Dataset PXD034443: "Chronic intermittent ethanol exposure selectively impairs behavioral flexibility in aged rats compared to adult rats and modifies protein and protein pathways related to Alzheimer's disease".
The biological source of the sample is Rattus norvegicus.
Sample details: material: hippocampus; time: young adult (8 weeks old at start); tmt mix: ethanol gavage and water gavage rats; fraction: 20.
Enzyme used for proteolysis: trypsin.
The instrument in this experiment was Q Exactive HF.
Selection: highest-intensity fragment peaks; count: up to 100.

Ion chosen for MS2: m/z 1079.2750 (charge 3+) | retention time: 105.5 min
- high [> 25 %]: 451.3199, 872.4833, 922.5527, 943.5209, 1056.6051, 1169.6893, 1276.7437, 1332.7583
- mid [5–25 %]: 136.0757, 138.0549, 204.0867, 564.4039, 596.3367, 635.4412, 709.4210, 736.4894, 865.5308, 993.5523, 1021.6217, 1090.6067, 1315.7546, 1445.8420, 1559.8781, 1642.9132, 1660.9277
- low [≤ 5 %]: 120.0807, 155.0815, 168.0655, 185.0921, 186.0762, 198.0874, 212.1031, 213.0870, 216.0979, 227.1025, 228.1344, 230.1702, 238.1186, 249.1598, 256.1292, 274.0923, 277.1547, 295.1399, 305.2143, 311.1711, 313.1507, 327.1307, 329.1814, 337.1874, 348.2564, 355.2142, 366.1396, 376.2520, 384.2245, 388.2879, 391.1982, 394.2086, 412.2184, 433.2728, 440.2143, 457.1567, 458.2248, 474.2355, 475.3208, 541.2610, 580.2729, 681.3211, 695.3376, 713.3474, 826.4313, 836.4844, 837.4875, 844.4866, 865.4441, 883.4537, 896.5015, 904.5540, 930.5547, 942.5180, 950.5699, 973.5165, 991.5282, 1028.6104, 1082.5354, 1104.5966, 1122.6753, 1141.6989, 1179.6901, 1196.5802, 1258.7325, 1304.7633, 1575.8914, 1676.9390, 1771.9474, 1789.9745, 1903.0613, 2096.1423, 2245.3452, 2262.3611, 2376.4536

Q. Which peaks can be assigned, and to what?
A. [(451.3199, "y1"), (564.4039, "y2"), (635.4412, "y3"), (736.4894, "y4"), (865.5308, "y5"), (922.5527, "y6"), (1021.6217, "y7"), (1122.6753, "y8"), (1179.6901, "y9"), (1276.7437, "y10"), (1575.8914, "y13"), (1676.9390, "y14"), (1090.6067, "y18²⁺"), (376.2520, "b1"), (433.2728, "b2"), (596.3367, "b3"), (709.4210, "b4"), (872.4833, "b5"), (943.5209, "b6"), (1056.6051, "b7"), (1169.6893, "b8"), (1332.7583, "b9"), (1445.8420, "b10"), (1559.8781, "b11"), (1660.9277, "b12"), (1789.9745, "b13"), (1903.0613, "b14"), (1258.7325, "y10-H2O"), (1315.7546, "y11-H2O"), (1642.9132, "b12-H2O"), (1771.9474, "b13-H2O"), (2096.1423, "b17-H2O"), (348.2564, "a1"), (844.4866, "a5"), (1028.6104, "a7"), (1141.6989, "a8"), (1304.7633, "a9"), (155.0815, "int(GP)"), (198.0874, "int(NT-H2O)"), (212.1031, "int(GPG)"), (216.0979, "int(NT)"), (228.1344, "int(LN)"), (238.1186, "int(PGT-H2O)"), (249.1598, "int(YL-CO)"), (256.1292, "int(PGT)"), (277.1547, "int(YL)"), (311.1711, "int(LNT-H2O)"), (313.1507, "int(GPGT)"), (329.1814, "int(LNT)"), (391.1982, "int(YLN)"), (412.2184, "int(PGTVG)"), (458.2248, "int(LNTE)"), (541.2610, "int(PGTVGE)"), (136.0757, "Imm-Y"), (305.2143, "intact tag")]

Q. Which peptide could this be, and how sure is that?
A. (tmtpro)-AGYLYALLYLNTEIGPGTVGETAIK(tmtpro) - near certain

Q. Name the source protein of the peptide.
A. LanC like glutathione S-transferase 2 (Lancl2, A0ABK0LJ32), residues 265 to 289 (other genes whose proteins hold it: 1).